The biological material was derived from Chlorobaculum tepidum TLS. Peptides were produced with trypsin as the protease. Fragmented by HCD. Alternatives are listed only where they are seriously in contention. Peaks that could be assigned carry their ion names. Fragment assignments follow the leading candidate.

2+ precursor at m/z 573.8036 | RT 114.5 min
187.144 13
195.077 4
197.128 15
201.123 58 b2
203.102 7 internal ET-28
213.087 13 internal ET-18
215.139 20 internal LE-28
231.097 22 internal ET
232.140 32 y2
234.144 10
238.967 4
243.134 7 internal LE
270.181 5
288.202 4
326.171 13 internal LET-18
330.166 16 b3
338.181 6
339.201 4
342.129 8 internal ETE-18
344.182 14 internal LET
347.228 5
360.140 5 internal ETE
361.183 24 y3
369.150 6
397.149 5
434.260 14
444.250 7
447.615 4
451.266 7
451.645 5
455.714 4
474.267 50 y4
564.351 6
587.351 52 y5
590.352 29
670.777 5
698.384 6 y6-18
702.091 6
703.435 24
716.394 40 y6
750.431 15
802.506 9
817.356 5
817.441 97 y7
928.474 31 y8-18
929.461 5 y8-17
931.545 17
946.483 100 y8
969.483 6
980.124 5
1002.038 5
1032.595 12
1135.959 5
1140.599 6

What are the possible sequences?
SLETEILEGR
Conf.: 99%

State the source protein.
succinate dehydrogenase (CT2042, Q8KAV9), residues 284 to 293.

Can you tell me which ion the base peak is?
The annotation at m/z 946.483 is y8, which stands for the last 8 residues (ETEILEGR), charge 1+.

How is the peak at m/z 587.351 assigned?
The peak at m/z 587.351 belongs to y5, i.e. the last 5 residues (ILEGR), charge 1+.